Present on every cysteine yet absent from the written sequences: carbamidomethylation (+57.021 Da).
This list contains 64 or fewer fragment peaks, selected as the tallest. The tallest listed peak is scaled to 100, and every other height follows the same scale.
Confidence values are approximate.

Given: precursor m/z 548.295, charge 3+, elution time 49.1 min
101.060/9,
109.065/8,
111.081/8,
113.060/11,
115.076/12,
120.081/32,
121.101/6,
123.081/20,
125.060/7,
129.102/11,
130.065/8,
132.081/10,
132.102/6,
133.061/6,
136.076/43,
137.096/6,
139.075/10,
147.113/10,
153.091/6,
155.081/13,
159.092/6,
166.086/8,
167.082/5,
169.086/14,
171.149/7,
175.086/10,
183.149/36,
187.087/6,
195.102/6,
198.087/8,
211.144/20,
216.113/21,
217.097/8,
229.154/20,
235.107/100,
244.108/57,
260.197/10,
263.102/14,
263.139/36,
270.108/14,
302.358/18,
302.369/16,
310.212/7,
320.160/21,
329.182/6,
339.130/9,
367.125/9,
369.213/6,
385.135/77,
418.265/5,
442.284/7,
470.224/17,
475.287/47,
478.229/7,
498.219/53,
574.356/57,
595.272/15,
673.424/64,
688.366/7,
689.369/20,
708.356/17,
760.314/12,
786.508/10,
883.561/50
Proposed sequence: DFPGDDIPIVVGSALK - 99%
Modified residues: none; Chemical formula: C75H119N17O24; Calculated monoisotopic mass: 1641.8614 Da; Cleavages seen: 9 of 15; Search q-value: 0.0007; Species: Legionella pneumophila; Observed mass: 1641.863 Da; Order not fixed by the main ion series: D1-F2, P3-I7, S13-A14
Assignments:
101.060/9 = ?,
109.065/8 = ?,
111.081/8 = ?,
113.060/11 = ?,
115.076/12 = ?,
120.081/32 = imm(F),
121.101/6 = ?,
123.081/20 = ?,
125.060/7 = ?,
129.102/11 = y1-H2O,
130.065/8 = ?,
132.081/10 = ?,
132.102/6 = ?,
133.061/6 = ?,
136.076/43 = ?,
137.096/6 = ?,
139.075/10 = ?,
147.113/10 = y1,
153.091/6 = ?,
155.081/13 = ?,
159.092/6 = ?,
166.086/8 = ?,
167.082/5 = ?,
169.086/14 = ?,
171.149/7 = ?,
175.086/10 = ?,
183.149/36 = ?,
187.087/6 = ?,
195.102/6 = ?,
198.087/8 = ?,
211.144/20 = ?,
216.113/21 = ?,
217.097/8 = ?,
229.154/20 = ?,
235.107/100 = a2,
244.108/57 = ?,
260.197/10 = y2,
263.102/14 = b2,
263.139/36 = ?,
270.108/14 = int. PGD,
302.358/18 = ?,
302.369/16 = ?,
310.212/7 = int. PIV,
320.160/21 = ?,
329.182/6 = int. GSAL,
339.130/9 = ?,
367.125/9 = ?,
369.213/6 = ?,
385.135/77 = int. PGDD,
418.265/5 = y4,
442.284/7 = y9++,
470.224/17 = ?,
475.287/47 = y5,
478.229/7 = ?,
498.219/53 = int. PGDDI,
574.356/57 = y6,
595.272/15 = int. PGDDIP,
673.424/64 = y7,
688.366/7 = ?,
689.369/20 = ?,
708.356/17 = ?,
760.314/12 = b7,
786.508/10 = y8,
883.561/50 = y9

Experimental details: The origin of the sample is Legionella pneumophila. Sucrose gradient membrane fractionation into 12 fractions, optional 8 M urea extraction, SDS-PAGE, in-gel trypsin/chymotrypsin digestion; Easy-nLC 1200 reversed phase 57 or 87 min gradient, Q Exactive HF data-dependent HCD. Proteins were cut into peptides with trypsin. Fragmentation | HCD.